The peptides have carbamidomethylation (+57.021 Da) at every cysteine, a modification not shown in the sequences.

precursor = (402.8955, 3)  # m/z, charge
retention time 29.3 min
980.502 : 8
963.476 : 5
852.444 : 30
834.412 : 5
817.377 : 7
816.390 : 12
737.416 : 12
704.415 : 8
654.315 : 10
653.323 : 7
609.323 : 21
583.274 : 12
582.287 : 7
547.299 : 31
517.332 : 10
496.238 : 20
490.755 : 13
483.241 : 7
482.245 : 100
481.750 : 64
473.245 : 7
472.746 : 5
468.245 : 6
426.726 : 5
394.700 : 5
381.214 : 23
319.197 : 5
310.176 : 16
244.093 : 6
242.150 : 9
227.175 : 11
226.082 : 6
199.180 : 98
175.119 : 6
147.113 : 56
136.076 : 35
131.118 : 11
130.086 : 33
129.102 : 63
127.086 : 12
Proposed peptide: LIQDKLDAYK [very strong, 99%]
Modifications: none | Chemical formula: C55H91N13O17 | Precursor mass error: -0.8 ppm | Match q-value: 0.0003 | Protein: Syntaxin-binding protein 1 (STXBP1, P61764) | Species: Homo sapiens | Residues whose order the peaks leave open: none
Labelled peaks:
980.502 : 8 (y8)
963.476 : 5 (y8-17)
852.444 : 30 (y7)
834.412 : 5 (?)
817.377 : 7 (?)
816.390 : 12 (?)
737.416 : 12 (y6)
704.415 : 8 (?)
654.315 : 10 (?)
653.323 : 7 (?)
609.323 : 21 (y5)
583.274 : 12 (?)
582.287 : 7 (?)
547.299 : 31 (y9(2+))
517.332 : 10 (?)
496.238 : 20 (y4)
490.755 : 13 (y8(2+))
483.241 : 7 (?)
482.245 : 100 (y8-17(2+))
481.750 : 64 (y8-18(2+))
473.245 : 7 (?)
472.746 : 5 (?)
468.245 : 6 (?)
426.726 : 5 (y7(2+))
394.700 : 5 (?)
381.214 : 23 (y3)
319.197 : 5 (?)
310.176 : 16 (y2)
244.093 : 6 (int QD)
242.150 : 9 (int IQ)
227.175 : 11 (b2)
226.082 : 6 (?)
199.180 : 98 (a2)
175.119 : 6 (?)
147.113 : 56 (y1)
136.076 : 35 (Y immonium)
131.118 : 11 (?)
130.086 : 33 (y1-17)
129.102 : 63 (y1-18)
127.086 : 12 (?)

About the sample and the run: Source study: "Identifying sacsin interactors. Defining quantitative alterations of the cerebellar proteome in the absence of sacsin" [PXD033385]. Species in the dataset: Homo sapiens and Mus musculus. The study asks what sacsin, the protein lost in the neurodegenerative ataxia ARSACS, does in neurons. Endogenous sacsin was immunoprecipitated from SH-SY5Y cells differentiated into neurons, with SACS knockout cells as the negative control, to find its interactors. Label-free proteomics compared cerebella of 5-month-old Sacs knockout and wild-type mice (3 each, each injected twice). Digestion was done with trypsin. The method of fragmentation was HCD.